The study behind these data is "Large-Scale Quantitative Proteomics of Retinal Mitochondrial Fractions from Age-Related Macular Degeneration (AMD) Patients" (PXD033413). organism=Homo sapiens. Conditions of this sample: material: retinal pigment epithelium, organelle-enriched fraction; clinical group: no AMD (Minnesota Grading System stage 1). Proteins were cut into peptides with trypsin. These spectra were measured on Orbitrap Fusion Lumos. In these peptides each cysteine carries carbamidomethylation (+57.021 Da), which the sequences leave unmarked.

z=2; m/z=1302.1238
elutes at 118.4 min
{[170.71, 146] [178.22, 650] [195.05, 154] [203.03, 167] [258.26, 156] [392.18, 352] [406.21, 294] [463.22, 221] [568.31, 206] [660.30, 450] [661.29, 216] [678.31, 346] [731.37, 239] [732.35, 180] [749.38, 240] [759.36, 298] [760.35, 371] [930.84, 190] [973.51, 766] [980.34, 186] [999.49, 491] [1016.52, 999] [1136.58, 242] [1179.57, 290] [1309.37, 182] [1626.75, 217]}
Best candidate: DLYANTVLSGGTTMYPGIADR(cit)MQK
Estimated confidence: very low
Other contenders: none
Neutral mass: 2602.233 Da
Annotated peaks: 406.21 -> y3+ | 1016.52 -> y9+ | 1179.57 -> y10+ | 1626.75 -> y15+ | 392.18 -> b3+ | 463.22 -> b4+ | 678.31 -> b6+ | 999.49 -> y9-NH3+ | 660.30 -> b6-H2O+ | 661.29 -> b6-NH3+ | 759.36 -> b7-H2O+ | 760.35 -> b7-NH3+